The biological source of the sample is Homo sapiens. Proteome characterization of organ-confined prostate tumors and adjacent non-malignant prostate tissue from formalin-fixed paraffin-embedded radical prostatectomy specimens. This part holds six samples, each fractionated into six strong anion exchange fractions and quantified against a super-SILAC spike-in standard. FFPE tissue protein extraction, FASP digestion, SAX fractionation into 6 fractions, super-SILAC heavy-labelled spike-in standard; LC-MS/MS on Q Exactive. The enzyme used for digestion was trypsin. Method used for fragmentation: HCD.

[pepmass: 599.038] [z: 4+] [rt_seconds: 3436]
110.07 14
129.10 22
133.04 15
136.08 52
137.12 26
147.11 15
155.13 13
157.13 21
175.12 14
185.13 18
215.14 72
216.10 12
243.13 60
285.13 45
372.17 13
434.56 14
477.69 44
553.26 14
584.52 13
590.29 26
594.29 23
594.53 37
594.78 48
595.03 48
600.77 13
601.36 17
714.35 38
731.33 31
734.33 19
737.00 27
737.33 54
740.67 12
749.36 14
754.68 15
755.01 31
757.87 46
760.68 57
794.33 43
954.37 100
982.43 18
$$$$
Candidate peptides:
* IAYQRN(deam)DDDEEEAARERRR: 30%
* IAYQ(deam)RNDDDEEEAARERRR: 25%
* something else: 45%
The fragments leave the site open.
Assigned peaks, assuming the first: 136.08 is Y immonium, 157.13 is a2, 175.12 is y1, 185.13 is b2, 434.56 is y10+++, 594.53 is precursor-H2O++++, 594.78 is precursor-NH3++++, 595.03 is precursor-NH3++++ 13C, 737.00 is y17+++, 737.33 is y17+++ 13C, 760.68 is y18+++